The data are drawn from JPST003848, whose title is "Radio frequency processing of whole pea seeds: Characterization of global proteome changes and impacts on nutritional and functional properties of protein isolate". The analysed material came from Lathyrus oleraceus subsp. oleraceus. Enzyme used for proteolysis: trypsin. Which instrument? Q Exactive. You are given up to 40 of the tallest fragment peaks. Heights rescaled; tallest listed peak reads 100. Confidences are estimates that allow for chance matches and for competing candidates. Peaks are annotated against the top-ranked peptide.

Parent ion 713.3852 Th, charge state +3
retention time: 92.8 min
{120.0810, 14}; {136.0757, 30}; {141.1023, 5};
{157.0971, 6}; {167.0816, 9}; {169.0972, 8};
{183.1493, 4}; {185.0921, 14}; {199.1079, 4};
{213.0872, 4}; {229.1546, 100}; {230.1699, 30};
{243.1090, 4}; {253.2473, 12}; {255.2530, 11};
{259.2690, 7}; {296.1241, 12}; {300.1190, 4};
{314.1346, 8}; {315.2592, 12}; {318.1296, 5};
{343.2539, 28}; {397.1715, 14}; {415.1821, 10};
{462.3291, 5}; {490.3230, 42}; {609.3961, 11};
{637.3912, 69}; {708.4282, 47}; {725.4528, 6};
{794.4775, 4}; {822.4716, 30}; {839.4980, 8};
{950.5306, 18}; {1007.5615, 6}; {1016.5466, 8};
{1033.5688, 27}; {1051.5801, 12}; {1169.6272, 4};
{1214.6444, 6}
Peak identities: imm. F (120.0810), imm. Y (136.0757), internal-PA-CO (141.1023), internal-PS-CO (157.0971), internal-PS-H2O (167.0816), internal-PA (169.0972), internal-PS (185.0921), internal-TP (199.1079), y2 (229.1546), tag ion (230.1699), internal-NQ (243.1090), internal-PSE-H2O (296.1241), internal-SET-H2O (300.1190), internal-PSE (314.1346), a1 (315.2592), internal-SET (318.1296), b1 (343.2539), internal-PSET (415.1821), a2 (462.3291), b2 (490.3230), a3 (609.3961), b3 (637.3912), b4 (708.4282), a5 (794.4775), b5 (822.4716), b6 (950.5306), b7-H2O (1033.5688), b7 (1051.5801), b8 (1214.6444)
Candidate: (tmt)-IFFANQTYLPSETPAPL
Match confidence: near certain
Next best: -
Modified residues: a TMT 6/10/11-plex tag on the N-terminus; Elemental formula: C99[13C]4H153N20[15N]O28; Theoretical neutral mass: 2137.1298 Da; Bonds covered: 9 of 16; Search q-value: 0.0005; Measured neutral mass: 2137.134 Da; Cleavage: one end was not made by the enzyme; Order not shown by the fragments: L9-A15, P16-L17